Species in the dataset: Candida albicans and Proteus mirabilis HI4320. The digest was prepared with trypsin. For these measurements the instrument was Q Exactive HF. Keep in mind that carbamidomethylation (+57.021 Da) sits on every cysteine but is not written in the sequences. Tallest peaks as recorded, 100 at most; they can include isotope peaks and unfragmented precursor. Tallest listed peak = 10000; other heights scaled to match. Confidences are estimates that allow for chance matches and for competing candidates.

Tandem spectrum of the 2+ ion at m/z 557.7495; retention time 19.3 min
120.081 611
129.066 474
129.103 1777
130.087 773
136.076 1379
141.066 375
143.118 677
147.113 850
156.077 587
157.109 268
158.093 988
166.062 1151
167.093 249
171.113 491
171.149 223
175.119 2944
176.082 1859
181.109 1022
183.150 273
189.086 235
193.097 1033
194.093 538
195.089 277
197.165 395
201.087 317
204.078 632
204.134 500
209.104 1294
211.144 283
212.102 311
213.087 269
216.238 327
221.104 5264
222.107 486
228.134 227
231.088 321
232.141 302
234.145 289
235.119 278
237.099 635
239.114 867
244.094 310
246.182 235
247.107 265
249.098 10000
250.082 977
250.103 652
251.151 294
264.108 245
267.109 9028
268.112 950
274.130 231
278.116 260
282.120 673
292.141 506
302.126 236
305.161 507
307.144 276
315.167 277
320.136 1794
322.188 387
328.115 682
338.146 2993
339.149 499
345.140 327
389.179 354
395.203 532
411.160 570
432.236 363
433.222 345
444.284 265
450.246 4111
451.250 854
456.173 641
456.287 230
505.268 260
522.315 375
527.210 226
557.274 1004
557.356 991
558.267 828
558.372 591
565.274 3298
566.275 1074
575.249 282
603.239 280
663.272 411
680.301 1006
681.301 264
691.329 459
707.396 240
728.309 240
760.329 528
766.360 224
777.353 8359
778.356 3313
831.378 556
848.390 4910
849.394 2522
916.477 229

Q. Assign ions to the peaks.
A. b(2)-H2O (249.098), b(2) (267.109), y(6) (777.353), y(7) (848.390), y(3) (450.246), y(6) 13C (778.356), y(4) (565.274), b(3) (338.146), y(1) (175.119), y(7) 13C (849.394), b(3)-H2O (320.136), int HA (209.104), y(4) 13C (566.275), int HA-CO (181.109), y(5) (680.301), y(1)-NH3 (158.093), b(2) 13C (268.112), a(2) (239.114), y(3) 13C (451.250), int PDD (328.115), b(2)-H2O 13C (250.103), int PDDQ (456.173), immonium F (120.081), y(6)-NH3 (760.329), y(2)-NH3 (305.161), b(3) 13C (339.149), y(5)-NH3 (663.272), y(2) (322.188), y(3)-H2O (432.236), y(6)^2+ (389.179), y(3)-NH3 (433.222), int DQ (244.094), int PDDQF (603.239), int PD (213.087), y(1)-H2O (157.109), y(5) 13C (681.301)

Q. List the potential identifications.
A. EHAPDDQFR
Estimated probability: 99%

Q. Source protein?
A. tRNA-dihydrouridine synthase B (dusB, B4EX22, Proteus mirabilis), residues 289 to 297.

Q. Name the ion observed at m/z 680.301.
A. Ion: y(5). m/z: 680.301. Corresponds to the last 5 residues (DDQFR), charge 1+.

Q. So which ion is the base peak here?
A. What appears at m/z 249.098 is b(2)-H2O, namely the first 2 residues (EH), charge 1+ after loss of water.